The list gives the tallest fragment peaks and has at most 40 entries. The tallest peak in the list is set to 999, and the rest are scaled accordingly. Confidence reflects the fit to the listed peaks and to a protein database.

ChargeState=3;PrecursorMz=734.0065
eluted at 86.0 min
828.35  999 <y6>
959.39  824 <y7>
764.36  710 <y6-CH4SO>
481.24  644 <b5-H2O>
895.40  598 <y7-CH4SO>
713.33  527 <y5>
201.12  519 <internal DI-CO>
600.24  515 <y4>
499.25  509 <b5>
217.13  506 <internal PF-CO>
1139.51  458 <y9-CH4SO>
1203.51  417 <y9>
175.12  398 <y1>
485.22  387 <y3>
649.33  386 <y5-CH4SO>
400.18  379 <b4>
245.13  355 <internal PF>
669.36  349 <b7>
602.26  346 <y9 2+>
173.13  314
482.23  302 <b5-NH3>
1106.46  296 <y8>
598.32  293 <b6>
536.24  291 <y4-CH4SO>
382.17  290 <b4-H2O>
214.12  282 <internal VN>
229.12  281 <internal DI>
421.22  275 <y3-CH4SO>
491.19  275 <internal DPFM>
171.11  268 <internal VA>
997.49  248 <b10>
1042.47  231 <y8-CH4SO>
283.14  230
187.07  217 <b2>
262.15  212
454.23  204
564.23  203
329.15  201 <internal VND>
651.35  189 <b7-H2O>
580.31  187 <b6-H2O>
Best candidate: EGVNVVAVNDPFMDIDYM[Oxidation]R (0.99)
Mods: oxidation on M18 | Calculated monoisotopic mass: 2198.9976 Da | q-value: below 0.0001 | From protein: Glyceraldehyde 3-phosphate dehydrogenase alternative name: imm downregulated 12 (GAP, D7FMT2) | Residues: 24-42 | Observed mass: 2198.998 Da | Residues the ladder does not order: E1-G2, V3-N4, V8-D10, Y17-M18

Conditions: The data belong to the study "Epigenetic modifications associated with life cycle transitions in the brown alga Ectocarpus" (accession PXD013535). Species: Ectocarpus siliculosus. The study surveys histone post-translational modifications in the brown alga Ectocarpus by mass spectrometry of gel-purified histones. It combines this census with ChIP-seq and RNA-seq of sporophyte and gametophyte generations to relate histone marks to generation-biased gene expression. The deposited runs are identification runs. The sample: strain: Ec32; material: histones from isolated nuclei; extract: acid-extracted histones, SDS-PAGE gel band, protease digest. Digest: trypsin. The mass spectrometer used was Q Exactive HF-X, with HCD as the fragmentation method.